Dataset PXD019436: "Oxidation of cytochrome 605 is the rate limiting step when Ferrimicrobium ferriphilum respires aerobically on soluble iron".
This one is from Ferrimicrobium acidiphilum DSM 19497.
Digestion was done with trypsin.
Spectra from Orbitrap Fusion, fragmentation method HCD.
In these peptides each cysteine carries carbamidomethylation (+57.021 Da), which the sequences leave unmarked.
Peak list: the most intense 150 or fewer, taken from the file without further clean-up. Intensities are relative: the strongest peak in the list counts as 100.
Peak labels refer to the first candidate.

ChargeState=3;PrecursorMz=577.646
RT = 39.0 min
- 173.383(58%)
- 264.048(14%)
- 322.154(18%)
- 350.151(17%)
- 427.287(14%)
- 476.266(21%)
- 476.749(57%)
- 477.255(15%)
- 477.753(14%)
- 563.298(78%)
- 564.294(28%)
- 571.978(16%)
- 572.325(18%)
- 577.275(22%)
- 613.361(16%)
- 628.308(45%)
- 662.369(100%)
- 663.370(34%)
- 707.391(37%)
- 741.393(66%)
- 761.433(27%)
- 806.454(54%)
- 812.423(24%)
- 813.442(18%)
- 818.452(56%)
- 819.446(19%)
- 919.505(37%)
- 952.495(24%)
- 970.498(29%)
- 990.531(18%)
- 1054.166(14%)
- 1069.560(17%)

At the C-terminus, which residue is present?
R, that is, arginine.

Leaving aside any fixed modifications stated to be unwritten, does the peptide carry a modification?
No, none.

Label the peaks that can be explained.
476.266 = y_4 | 563.298 = y_5 | 662.369 = y_6 | 761.433 = y_7 | 818.452 = y_8 | 919.505 = y_9 | 990.531 = y_10 | 628.308 = b_5 | 741.393 = b_6 | 812.423 = b_7 | 970.498 = b_9 | 1069.560 = b_10 | 707.391 = y_14-NH3 2+ | 952.495 = b_9-H2O | 476.749 = b_9-H2O 2+ | 571.978 = prec-NH3 3+ | 477.255 = b_9-H2O 2+ 13C | 477.753 = b_9-H2O 2+ 13C2 | 663.370 = y_6 13C

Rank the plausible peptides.
HYVLDLATGVVSFGPR [very high, 99%]